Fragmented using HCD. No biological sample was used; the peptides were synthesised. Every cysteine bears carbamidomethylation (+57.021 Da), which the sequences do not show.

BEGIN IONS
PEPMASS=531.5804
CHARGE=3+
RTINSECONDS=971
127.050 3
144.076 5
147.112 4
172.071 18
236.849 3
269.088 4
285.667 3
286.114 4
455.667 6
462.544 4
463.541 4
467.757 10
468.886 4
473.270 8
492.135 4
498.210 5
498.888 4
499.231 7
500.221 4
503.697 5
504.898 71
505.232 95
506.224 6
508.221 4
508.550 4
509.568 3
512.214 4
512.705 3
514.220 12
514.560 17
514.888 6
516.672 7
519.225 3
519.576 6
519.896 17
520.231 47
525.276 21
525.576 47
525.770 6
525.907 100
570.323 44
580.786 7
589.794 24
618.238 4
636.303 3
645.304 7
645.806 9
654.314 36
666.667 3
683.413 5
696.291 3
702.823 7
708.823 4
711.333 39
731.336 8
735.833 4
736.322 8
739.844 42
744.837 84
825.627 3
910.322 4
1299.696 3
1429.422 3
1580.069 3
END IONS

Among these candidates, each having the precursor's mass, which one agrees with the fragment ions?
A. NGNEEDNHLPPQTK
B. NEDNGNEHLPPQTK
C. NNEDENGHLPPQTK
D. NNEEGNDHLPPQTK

A, namely NGNEEDNHLPPQTK. In terms of matched b and y ions, the counts are 16 for A, 9 for B, 9 for C and 10 for D.

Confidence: confident, 99%
Matched peaks:
- a2, 144.076
- y1, 147.112
- b2, 172.071
- b3-NH3, 269.088
- y5++, 285.667
- b3, 286.114
- b8++, 455.667
- y8++, 467.757
- y4, 473.270
- b9-NH3++, 503.697
- b9++, 512.214
- y9++, 525.276
- precursor-H2O+++, 525.576
- precursor-NH3+++, 525.907
- y5, 570.323
- y10-H2O++, 580.786
- y10++, 589.794
- y11-H2O++, 645.304
- y11-NH3++, 645.806
- y11++, 654.314
- y6, 683.413
- y12-NH3++, 702.823
- y12++, 711.333
- y13-NH3++, 731.336
- y13++, 739.844
- b8, 910.322